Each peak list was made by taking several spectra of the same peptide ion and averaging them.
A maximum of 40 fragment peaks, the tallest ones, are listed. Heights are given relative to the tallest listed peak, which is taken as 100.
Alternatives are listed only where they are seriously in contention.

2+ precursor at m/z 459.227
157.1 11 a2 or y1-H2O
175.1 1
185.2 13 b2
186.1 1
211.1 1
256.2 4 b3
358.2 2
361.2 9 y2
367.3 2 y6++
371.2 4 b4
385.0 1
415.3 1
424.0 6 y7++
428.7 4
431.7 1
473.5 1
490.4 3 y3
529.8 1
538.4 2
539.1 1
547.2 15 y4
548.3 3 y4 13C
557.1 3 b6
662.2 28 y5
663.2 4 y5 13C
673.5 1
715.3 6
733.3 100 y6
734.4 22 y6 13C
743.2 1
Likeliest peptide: ALADGEWR [0.99]
Modifications: none; Elemental formula: C40H60N12O13; Backbone bonds with an ion: 6 of 7; Protein match: Eukaryotic translation initiation factor 3 subunit C (nip1, O14164); Residues: 754-761; Species: Schizosaccharomyces pombe; Residues whose order the peaks leave open: W7-R8

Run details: The sample was obtained from Schizosaccharomyces pombe. Method used for fragmentation: CID. Fragment tolerance: 0.5 m/z.